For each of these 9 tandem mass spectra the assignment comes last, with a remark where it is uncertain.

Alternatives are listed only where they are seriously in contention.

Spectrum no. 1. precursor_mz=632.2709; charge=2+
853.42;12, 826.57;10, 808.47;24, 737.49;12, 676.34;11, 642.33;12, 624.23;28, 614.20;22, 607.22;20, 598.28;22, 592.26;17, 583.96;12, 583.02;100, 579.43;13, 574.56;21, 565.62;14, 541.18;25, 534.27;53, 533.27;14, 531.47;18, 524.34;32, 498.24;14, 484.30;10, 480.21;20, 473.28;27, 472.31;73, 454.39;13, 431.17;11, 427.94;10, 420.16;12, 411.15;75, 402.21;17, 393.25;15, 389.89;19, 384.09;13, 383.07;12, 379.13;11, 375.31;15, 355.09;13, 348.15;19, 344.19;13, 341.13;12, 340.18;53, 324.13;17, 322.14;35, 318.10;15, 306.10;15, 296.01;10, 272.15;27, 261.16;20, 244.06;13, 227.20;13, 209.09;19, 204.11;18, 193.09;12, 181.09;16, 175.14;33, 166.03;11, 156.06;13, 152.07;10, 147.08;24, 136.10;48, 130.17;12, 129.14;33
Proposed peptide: SDHALTS[+79.9663]PGGGGK (fairly confident, 90%) / SDHALT[+79.9663]SPGGGGK (doubtful, 10%)
These differ only in where the modification sits.
Calculated monoisotopic mass: 1262.5292 Da
Interpreted peaks (top candidate): y1-H2O at 129.14, y1 at 147.08, a2 at 175.14, y2 at 204.11, y3 at 261.16, y4 at 318.10, b3-H2O at 322.14, b3 at 340.18, y5 at 375.31, b4-H2O at 393.25, b4 at 411.15, y6 at 472.31, y6 iso1 at 473.28, b5 at 524.34, prec-H3PO4++ at 583.02, y8-H3PO4 at 642.33, y9 at 853.42

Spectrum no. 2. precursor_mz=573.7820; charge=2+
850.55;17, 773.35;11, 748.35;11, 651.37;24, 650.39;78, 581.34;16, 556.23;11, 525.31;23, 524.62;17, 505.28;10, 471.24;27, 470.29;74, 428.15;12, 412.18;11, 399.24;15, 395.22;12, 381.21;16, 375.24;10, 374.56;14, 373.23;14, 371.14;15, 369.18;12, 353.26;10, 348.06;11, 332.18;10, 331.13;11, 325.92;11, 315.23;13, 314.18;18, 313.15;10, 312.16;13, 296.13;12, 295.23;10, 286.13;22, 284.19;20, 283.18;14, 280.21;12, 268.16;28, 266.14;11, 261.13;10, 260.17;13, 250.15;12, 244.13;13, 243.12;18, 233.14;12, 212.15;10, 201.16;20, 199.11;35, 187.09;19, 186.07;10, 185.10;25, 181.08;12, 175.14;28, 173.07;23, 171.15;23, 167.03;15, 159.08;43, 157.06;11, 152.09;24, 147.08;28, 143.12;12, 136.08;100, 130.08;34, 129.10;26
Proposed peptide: TPSLPT[+79.9663]PPTR (confident, 99%)
Calculated monoisotopic mass: 1145.5482 Da
Interpreted peaks: a2 at 171.15, y1 at 175.14, b2-H2O at 181.08, b2 at 199.11, b3-H2O at 268.16, b3 at 286.13, y3 at 373.23, b4-H2O at 381.21, b4 at 399.24, y4 at 470.29, y4 iso1 at 471.24, y6-H3PO4 at 650.39, y6 at 748.35, b8-H3PO4 at 773.35, y8-H3PO4 at 850.55

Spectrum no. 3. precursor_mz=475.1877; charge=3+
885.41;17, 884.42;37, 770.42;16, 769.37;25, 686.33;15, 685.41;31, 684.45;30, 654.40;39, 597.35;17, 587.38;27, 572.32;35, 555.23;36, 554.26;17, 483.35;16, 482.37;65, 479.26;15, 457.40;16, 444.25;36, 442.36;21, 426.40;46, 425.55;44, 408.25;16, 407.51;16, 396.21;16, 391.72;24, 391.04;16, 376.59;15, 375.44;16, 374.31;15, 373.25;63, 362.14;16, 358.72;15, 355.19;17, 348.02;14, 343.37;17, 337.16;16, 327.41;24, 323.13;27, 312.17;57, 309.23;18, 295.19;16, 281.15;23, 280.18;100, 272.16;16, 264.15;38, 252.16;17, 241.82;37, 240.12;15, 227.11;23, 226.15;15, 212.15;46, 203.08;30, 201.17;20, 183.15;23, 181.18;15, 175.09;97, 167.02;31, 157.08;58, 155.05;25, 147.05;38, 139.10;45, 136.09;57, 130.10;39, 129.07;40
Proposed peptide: SDGS[+79.9663]LDDGDGIHR (fairly confident, 85%) / S[+79.9663]DGSLDDGDGIHR (doubtful, 10%)
These differ only in where the modification sits.
Calculated monoisotopic mass: 1422.5413 Da
Interpreted peaks (top candidate): y1-H2O or y2++ at 157.08, y1 or a2 at 175.09, b2 at 203.08, y4++ at 241.82, y2-NH3 at 295.19, y2 at 312.17, y3-NH3 or y11+++ at 408.25, y4 at 482.37, y4 iso1 at 483.35, y5 at 597.35, y6 at 654.40, y7 at 769.37, y7 iso1 at 770.42, y8 at 884.42, y8 iso1 at 885.41

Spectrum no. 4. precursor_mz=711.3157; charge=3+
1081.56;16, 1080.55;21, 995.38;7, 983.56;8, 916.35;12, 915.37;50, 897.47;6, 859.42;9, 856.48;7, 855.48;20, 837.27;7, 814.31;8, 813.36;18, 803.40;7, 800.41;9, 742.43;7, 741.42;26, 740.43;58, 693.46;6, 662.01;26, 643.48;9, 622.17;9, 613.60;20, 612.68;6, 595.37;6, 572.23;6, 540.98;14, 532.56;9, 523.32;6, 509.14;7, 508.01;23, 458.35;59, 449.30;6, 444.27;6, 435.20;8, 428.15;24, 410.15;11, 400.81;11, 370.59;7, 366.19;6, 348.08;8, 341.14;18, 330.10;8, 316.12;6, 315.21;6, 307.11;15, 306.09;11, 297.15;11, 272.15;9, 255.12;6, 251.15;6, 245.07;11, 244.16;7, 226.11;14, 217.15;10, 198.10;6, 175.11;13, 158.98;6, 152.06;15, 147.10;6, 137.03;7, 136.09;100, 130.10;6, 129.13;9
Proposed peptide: DEASS[+79.9663]PAQSVPQDPAQTAPR (tentative, 60%) / DEASSPAQS[+79.9663]VPQDPAQTAPR (doubtful, 20%) / DEAS[+79.9663]SPAQSVPQDPAQTAPR (doubtful, 20%)
These differ only in where the modification sits.
Interpreted peaks (top candidate): y1 at 175.11, a2 at 217.15, b2 at 245.07, y2-NH3 at 255.12, y2 at 272.15, b3 at 316.12, y8++ or b9-H3PO4++ at 428.15, y4 at 444.27, y10++ at 540.98, y5 at 572.23, y6 at 643.48, y7 at 740.43, y7 iso1 at 741.42, y8 at 855.48, y9 at 983.56, y10 at 1080.55, y10 iso1 at 1081.56

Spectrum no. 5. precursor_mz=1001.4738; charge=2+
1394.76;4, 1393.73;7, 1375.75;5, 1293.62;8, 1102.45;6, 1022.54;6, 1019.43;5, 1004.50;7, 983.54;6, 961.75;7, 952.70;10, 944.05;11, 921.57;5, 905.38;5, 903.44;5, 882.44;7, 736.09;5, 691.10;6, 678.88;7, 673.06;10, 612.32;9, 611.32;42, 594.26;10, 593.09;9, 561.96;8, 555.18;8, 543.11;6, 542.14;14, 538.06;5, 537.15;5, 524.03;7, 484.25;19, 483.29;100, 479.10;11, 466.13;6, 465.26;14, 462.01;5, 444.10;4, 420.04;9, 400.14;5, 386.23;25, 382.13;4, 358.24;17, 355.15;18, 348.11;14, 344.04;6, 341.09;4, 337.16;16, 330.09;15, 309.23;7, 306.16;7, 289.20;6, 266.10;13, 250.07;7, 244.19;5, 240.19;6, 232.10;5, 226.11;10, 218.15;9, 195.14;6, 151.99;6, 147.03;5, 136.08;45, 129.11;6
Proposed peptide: NSRPSS[+79.9663]PVNTPSSQPPAAK (fairly confident, 95%)
Calculated monoisotopic mass: 2000.9317 Da
Interpreted peaks: y1-H2O at 129.11, y3-H2O++ at 136.08, y1 at 147.03, y2 at 218.15, y3 at 289.20, a3 at 330.09, b3-NH3 at 341.09, b3 at 358.24, y4 at 386.23, y5-H2O at 465.26, y5 at 483.29, y5 iso1 at 484.25, b5 at 542.14, b5 iso1 at 543.11, y6-NH3 at 594.26, y6 or b6-H3PO4 at 611.32, b6-H2O at 691.10, y9 at 882.44, b8 at 905.38, b9-H3PO4 at 921.57, prec-H3PO4++ at 952.70, y10 at 983.54, b9 at 1019.43, b10-H3PO4 at 1022.54, b10-H2O at 1102.45, y13 or b13-H3PO4 at 1293.62

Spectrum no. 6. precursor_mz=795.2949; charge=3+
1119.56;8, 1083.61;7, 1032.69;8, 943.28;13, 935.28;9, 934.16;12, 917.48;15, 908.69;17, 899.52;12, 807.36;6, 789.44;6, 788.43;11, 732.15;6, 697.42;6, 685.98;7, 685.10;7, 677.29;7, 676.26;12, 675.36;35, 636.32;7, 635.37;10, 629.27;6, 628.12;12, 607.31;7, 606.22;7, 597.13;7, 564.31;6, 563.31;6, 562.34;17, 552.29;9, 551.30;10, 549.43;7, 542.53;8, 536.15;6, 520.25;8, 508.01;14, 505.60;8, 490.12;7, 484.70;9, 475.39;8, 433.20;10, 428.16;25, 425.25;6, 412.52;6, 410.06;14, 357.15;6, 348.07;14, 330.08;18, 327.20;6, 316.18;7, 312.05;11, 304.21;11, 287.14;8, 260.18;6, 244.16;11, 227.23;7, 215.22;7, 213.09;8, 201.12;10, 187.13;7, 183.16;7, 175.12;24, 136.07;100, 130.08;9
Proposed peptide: MLDPS[+79.9663]S[+79.9663]SEEESDEILEEER (doubtful, 25%) / MLDPS[+79.9663]SS[+79.9663]EEESDEILEEER (doubtful, 25%) / MLDPSS[+79.9663]S[+79.9663]EEESDEILEEER (doubtful, 15%) / MLDPS[+79.9663]SSEEES[+79.9663]DEILEEER (doubtful, 10%) / something unlisted (doubtful, 25%)
These differ only in where the modification sits.
Interpreted peaks (top candidate): y1 at 175.12, b2-H2O at 227.23, y2-NH3 at 287.14, y2 at 304.21, y3 at 433.20, y9-H2O++ at 551.30, y4 at 562.34, y4 iso1 at 563.31, b5-H2O at 606.22, y5 at 675.36, y5 iso1 at 676.26, y6 at 788.43, y6 iso1 at 789.44, y7-H2O at 899.52, y7 at 917.48, y9 at 1119.56

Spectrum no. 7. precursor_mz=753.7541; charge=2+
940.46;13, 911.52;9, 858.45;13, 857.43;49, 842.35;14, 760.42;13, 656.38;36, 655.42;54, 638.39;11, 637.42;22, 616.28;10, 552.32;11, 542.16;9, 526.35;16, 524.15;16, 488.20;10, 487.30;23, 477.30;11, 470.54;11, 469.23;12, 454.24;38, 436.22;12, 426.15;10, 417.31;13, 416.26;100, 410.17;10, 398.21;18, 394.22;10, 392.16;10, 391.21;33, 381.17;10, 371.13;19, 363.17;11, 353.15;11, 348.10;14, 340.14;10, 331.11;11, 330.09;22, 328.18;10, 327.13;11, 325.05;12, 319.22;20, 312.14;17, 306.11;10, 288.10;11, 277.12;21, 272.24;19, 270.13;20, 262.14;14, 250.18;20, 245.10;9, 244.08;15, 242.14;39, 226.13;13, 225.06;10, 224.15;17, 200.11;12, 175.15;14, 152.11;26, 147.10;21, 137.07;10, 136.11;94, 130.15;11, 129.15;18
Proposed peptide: S[+79.9663]GDET[+79.9663]PGSEAPGDK (confident, 99%)
Calculated monoisotopic mass: 1505.4960 Da
Interpreted peaks: y1-H2O at 129.15, y1 at 147.10, b2 at 225.06, b3-H3PO4 at 242.14, y2 at 262.14, a3 at 312.14, y3 at 319.22, b3 at 340.14, b4-H3PO4 at 371.13, y4-H2O at 398.21, y4 at 416.26, y4 iso1 at 417.31, b4 at 469.23, y5 at 487.30, y6 at 616.28, y8 at 760.42, y9 at 857.43, y9 iso1 at 858.45, y10-H3PO4 at 940.46

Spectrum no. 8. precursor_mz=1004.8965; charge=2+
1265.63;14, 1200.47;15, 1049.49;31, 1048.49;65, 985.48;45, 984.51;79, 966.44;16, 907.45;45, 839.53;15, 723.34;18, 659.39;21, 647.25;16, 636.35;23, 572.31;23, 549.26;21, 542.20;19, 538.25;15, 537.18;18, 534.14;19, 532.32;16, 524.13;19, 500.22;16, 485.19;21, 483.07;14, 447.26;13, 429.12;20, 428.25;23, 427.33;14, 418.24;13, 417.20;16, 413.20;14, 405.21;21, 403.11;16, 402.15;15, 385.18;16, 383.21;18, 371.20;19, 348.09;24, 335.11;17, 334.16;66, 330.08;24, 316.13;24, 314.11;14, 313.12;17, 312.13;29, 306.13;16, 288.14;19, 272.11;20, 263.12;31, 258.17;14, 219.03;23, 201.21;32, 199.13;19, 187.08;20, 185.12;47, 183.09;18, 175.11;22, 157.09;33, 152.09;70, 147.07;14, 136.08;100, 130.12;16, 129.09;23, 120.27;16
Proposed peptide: IAFDAESEPNNSSGS[+79.9663]M[+15.9949]EK (leaning, 65%) / IAFDAESEPNNSS[+79.9663]GSM[+15.9949]EK (doubtful, 20%) / IAFDAESEPNNS[+79.9663]SGSM[+15.9949]EK (doubtful, 5%)
These differ only in where the modification sits.
Interpreted peaks (top candidate): immonium F at 120.27, y1-H2O at 129.09, y1 at 147.07, a2 at 157.09, b2 at 185.12, y2-H2O at 258.17, y3-H2O at 405.21, b4 at 447.26, b5-H2O at 500.22, y5-H3PO4 at 549.26, y6-H3PO4 at 636.35, y5 or b6 at 647.25, y7-H3PO4 at 723.34, y15++ at 839.53, y10-H3PO4 at 1048.49

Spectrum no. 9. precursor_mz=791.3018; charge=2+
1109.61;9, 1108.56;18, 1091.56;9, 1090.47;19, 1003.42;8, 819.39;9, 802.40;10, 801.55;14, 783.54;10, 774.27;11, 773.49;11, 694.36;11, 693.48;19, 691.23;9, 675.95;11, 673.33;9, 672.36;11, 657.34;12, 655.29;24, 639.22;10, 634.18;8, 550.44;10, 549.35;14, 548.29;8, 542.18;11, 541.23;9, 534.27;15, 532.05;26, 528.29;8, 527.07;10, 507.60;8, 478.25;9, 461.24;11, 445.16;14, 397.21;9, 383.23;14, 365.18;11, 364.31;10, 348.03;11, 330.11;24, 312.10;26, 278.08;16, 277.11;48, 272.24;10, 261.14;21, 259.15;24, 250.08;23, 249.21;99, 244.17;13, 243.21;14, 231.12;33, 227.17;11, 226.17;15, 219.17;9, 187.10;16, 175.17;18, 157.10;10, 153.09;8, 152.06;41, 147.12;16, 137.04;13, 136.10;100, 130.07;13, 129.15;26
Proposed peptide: EFVS[+79.9663]SDESSSGENK (doubtful, 30%) / EFVSSDESS[+79.9663]SGENK (doubtful, 25%) / EFVSS[+79.9663]DESSSGENK (doubtful, 20%) / EFVSSDES[+79.9663]SSGENK (doubtful, 20%)
These differ only in where the modification sits.
Interpreted peaks (top candidate): y1-H2O at 129.15, y1 at 147.12, y2-H2O at 243.21, a2 at 249.21, b2-H2O at 259.15, y2 at 261.14, b2 at 277.11, b4-H3PO4 at 445.16, y5 at 534.27, y8-H2O at 819.39, y11-H3PO4 at 1108.56, y11-H3PO4 iso1 at 1109.61

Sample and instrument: Source species: Mus musculus. Note that the instrument was Orbitrap Fusion Lumos. Low-resolution MS/MS; allow 0.5 m/z on fragment masses.